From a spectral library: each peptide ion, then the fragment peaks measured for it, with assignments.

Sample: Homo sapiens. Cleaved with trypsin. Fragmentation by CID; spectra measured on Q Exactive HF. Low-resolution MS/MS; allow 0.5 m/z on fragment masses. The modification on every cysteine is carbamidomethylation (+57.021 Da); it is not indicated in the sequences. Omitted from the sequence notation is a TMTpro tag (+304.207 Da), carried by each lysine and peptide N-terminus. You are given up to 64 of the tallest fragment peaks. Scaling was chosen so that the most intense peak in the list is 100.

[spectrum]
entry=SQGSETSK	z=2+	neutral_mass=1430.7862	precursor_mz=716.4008
# m/z (Th),height,label
230.19,5.80,
392.18,5.27,b1
451.30,16.44,y1
520.30,5.87,
538.24,17.24,y2
577.30,5.57,b3
579.20,5.38,
583.71,5.30,
612.15,5.29,
614.93,5.02,
628.60,7.17,
639.38,23.38,y3
644.26,5.26,
645.49,6.05,
646.35,13.76,b4-H2O
647.11,5.05,
650.81,7.10,
664.24,17.40,b4
667.45,11.02,
670.52,6.12,
675.23,7.70,
680.22,5.86,
681.39,71.34,
682.18,9.11,
683.38,5.04,
684.45,80.08,
685.26,14.77,
686.52,13.88,
689.64,7.91,
693.36,5.30,
694.61,10.17,
695.44,6.21,
698.39,100.00,
699.29,11.83,
700.04,6.19,
702.57,6.36,
704.56,13.68,
705.49,5.76,
707.41,68.26,p-H2O 2+
708.34,17.65,
710.35,6.06,
750.14,6.40,
768.52,9.61,y4
793.41,20.32,b5
796.47,6.98,
842.10,5.45,
892.42,6.33,
894.39,9.95,b6
912.48,7.59,y6
981.41,8.28,b7
1023.49,6.36,y7-NH3
1040.47,6.47,y7
1127.49,9.36,
1202.65,11.52,
1254.58,5.48,
1257.54,8.19,
1259.64,5.33,
1271.68,30.25,
1272.64,18.75,
1273.60,24.87,
1274.61,68.80,
1275.60,19.87,
1276.68,46.80,
1277.64,21.84,
Confidence in the match: 0.99